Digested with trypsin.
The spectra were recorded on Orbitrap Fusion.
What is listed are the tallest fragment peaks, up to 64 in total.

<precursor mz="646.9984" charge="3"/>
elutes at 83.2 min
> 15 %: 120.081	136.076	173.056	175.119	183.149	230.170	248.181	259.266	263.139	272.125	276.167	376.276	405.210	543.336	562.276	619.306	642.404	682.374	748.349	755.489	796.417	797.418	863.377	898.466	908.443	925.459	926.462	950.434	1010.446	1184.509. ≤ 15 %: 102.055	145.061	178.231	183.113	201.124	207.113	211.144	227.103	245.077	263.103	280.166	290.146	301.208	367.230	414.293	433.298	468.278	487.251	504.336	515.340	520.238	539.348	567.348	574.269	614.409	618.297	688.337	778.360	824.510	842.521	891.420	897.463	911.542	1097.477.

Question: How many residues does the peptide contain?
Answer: Length: 15 residues.

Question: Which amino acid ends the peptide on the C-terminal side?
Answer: Arginine, written R.

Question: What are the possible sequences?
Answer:
1) [TMT6plex]-ALEVISSFDEVDETR | almost certain, 99%

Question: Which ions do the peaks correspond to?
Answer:
  102.055 E immonium
  120.081 F immonium
  175.119 y1+
  230.170 intact tag
  276.167 y2+
  301.208 b1+
  405.210 y3+
  414.293 b2+
  515.340 a3+
  520.238 y4+
  543.336 b3+
  614.409 a4+
  619.306 y5+
  642.404 b4+
  748.349 y6+
  755.489 b5+
  824.510 b6-H2O+
  842.521 b6+
  863.377 y7+
  911.542 b7-H2O+
  1010.446 y8+
  1097.477 y9+
  1184.509 y10+